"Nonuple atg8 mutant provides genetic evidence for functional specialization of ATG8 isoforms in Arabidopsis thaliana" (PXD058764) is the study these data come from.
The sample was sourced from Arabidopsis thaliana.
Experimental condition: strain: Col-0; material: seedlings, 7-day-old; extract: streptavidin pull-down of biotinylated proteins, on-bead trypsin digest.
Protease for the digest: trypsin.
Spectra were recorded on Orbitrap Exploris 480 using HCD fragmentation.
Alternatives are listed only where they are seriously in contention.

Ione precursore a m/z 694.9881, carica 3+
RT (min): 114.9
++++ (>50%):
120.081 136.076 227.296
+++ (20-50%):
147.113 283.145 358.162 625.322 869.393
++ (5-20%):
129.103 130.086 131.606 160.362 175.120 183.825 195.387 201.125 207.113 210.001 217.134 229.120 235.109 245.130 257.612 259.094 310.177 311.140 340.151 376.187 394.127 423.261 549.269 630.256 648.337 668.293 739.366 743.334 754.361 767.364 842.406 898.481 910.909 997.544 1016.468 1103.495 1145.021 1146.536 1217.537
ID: YFVEEVVNSFDESDLYK, 99%
Modified residues: none; Precursor error: -2.2 ppm; Explained intensity: 62%; Backbone bonds with an ion: 12 of 16; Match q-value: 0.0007; Stretches of unproven order: Y1-F2, V3-E5, S13-D14
Fragment matches: 120.081: immonium F, 136.076: immonium Y, 869.393: y7, 283.145: a2, 358.162: int(VEE), 625.322: y5, 147.113: y1, 310.177: y2, 767.364: b6, 1103.495: y9, 1016.468: y8, 668.293: b5, 311.140: b2, 754.361: y6, 423.261: y3, 130.086: y1-NH3, 129.103: y1-H2O, 1217.537: y10, 259.094: int(EE), 207.113: int(SF-CO), 229.120: int(VE), 376.187: int(FVE), 739.366: a6, 340.151: int(VEE-H2O), 201.125: int(VE-CO), 235.109: int(SF)